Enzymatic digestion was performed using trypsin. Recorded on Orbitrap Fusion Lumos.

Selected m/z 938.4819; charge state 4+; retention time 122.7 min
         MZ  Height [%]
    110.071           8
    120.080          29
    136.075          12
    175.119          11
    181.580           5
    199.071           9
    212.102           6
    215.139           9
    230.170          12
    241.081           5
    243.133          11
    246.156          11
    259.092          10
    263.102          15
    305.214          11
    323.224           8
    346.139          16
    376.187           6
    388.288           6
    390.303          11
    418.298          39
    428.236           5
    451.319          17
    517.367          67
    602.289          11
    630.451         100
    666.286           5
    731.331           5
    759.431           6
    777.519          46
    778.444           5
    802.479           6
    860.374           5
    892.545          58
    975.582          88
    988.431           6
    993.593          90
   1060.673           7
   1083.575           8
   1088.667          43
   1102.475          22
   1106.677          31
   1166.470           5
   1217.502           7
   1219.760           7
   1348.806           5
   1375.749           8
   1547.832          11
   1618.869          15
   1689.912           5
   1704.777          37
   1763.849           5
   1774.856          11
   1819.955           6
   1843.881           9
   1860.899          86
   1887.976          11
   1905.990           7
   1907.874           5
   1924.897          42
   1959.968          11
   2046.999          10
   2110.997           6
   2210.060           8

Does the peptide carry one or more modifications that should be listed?
Yes, namely a TMTpro tag on the N-terminus, a TMTpro tag on K16 and oxidation on M24.

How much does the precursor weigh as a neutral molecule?
3749.898 Da, i.e. (m/z − 1.00728) × 4.

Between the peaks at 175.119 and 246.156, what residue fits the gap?
The difference is 71.037, which corresponds to alanine (A), residue mass 71.037.

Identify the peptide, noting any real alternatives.
(tmtpro)-IVLFDTLLEEYSVPNK(tmtpro)DNQEESGM(ox)EAR - high, 99%

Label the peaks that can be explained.
ion	m/z
y1+ +R	175.119
y2+ +A	246.156
y6+	666.286
y10+	1166.470
y14+	1924.897
y16+ +SV	2110.997
b1+ +(tmtpro)-I	418.298
b2+ +V	517.367
b3+ +L	630.451
b4+ +F	777.519
b5+ +D	892.545
b6+ +T	993.593
b7+ +L	1106.677
b8+ +L	1219.760
b9+ +E	1348.806
y6-CH4SO+	602.289
y7-CH4SO+	731.331
y8-CH4SO+	860.374
y9-CH4SO+	988.431
y10-CH4SO+	1102.475
y11-CH4SO+	1217.502
y13-CH4SO+	1763.849
y14-CH4SO+	1860.899
y14-NH3+	1907.874
y15-CH4SO+	1959.968
y16-CH4SO+	2046.999
y17-CH4SO+	2210.060
b6-H2O+	975.582
b7-H2O+	1088.667
a1+	390.303
internal PN	212.102
internal TL	215.139
internal EE-H2O	241.081
internal LE	243.133
internal EE	259.092
internal FD	263.102
internal LFD	376.187
internal PNK(tmtpro)D	759.431
Imm-F	120.080
Imm-Y	136.075
intact tag	305.214

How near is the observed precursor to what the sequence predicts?
Against the calculated m/z of 938.4812, the error is +0.8 ppm.

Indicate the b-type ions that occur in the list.
b1, b2, b3, b4, b5, b6, b7, b8 and b9.